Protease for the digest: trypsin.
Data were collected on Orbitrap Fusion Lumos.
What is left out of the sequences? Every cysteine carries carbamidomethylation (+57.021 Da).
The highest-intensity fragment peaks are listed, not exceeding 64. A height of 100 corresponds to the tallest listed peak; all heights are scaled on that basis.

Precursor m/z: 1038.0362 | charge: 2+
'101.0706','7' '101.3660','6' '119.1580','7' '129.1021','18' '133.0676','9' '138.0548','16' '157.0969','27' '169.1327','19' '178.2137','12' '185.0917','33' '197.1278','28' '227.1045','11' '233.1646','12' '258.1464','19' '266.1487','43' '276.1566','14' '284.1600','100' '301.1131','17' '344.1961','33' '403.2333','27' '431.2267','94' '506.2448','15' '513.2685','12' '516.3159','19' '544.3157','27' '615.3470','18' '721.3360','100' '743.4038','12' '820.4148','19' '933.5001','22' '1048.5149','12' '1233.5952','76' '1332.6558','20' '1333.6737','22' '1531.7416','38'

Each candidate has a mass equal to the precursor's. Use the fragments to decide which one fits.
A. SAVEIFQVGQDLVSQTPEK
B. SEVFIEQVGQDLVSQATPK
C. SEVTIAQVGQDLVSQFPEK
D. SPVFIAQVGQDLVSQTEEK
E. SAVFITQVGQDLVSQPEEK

D
Matches (b and y ions) = 2 for A, 2 for B, 1 for C, 15 for D and 2 for E.

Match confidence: almost certain
Labelled peaks:
101.0706 → imm. Q
129.1021 → y1-H2O
157.0969 → a2
169.1327 → int PV-CO
185.0917 → b2
197.1278 → int PV
258.1464 → y2-H2O
266.1487 → b3-H2O
276.1566 → y2
284.1600 → b3
301.1131 → int GQD
344.1961 → int PVF
403.2333 → a4
431.2267 → b4
506.2448 → y4
516.3159 → a5
544.3157 → b5
615.3470 → b6
721.3360 → y6
743.4038 → b7
820.4148 → y7
933.5001 → y8
1048.5149 → y9
1233.5952 → y11
1332.6558 → y12
1531.7416 → y14